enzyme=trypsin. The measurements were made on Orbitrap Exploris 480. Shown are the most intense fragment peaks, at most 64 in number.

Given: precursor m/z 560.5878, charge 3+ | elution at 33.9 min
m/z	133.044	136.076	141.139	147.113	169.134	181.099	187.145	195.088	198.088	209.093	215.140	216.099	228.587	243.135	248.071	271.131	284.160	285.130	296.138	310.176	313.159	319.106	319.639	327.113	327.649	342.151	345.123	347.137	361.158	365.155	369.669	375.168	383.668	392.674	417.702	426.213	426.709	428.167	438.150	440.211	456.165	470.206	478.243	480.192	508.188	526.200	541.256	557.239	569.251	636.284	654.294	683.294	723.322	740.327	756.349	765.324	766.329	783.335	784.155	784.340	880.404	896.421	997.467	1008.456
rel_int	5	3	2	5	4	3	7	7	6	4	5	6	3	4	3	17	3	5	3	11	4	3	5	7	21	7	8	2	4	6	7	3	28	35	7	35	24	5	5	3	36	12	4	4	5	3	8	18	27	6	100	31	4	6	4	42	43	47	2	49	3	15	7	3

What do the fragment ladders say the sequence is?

For precursor m/z 560.5878 and charge 3+: neutral mass 1678.742 Da.

Stepping through the y ions from the C-terminus, beginning from water plus a proton (19.018):
y1 147.113: +128.095 = K
y2 310.176: +163.063 = Y
y3 470.206: +160.030 = C(+57.02)
y4 557.239: +87.033 = S
y5 654.294: +97.055 = P
y6 783.335: +129.041 = E
y7 896.421: +113.086 = L/I
y8 997.467: +101.046 = T
Between the last y ion and the whole peptide (MH+): 682.28 = a gap (residues unknown)

Start at 1.007 (a proton) and follow the b series from the N-terminus:
b2 195.088: +194.081 = a gap consistent with G + H
b3 296.138: +101.050 = T
b4 456.165: +160.027 = C(+57.02)
b5 569.251: +113.086 = L/I
b6 683.294: +114.043 = N
b7 784.340: +101.046 = T

Result: <194.081>TC[+57.0215]LNTLEPSC[+57.0215]YK, incomplete where a mass is shown. I and L are not distinguished.

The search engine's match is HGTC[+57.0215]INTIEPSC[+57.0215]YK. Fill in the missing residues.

194.081 Da is HG, whose residues add up to 194.080.
Its calculated mass is 1678.744 Da, and the precursor gives 1678.742.

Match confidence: 0.99
Explained peaks: 147.11 y1; 310.18 y2; 470.21 y3; 557.24 y4; 654.29 y5; 327.65 y5++; 783.34 y6; 896.42 y7; 997.47 y8; 195.09 b2; 296.14 b3; 456.17 b4; 228.59 b4++; 569.25 b5; 285.13 b5++; 683.29 b6; 342.15 b6++; 784.34 b7; 392.67 b7++; 636.28 y5-H2O; 765.32 y6-H2O; 438.15 b4-H2O; 766.33 b7-H2O; 383.67 b7-H2O++; 880.40 b8-NH3; 440.21 b8-H2O++; 1008.46 b9-H2O; 541.26 a5; 756.35 a7; 187.15 TI-CO internal; 198.09 NT-H2O internal; 215.14 TI internal; 216.10 NT internal; 243.14 IE internal; 248.07 SC[+57.0215] internal; 319.11 GTC[+57.0215] internal; 327.11 PSC[+57.0215]-H2O internal; 345.12 PSC[+57.0215] internal; 375.17 TC[+57.0215]I internal; 508.19 PSC[+57.0215]Y internal; 133.04 C(cam) immonium; 136.08 Y immonium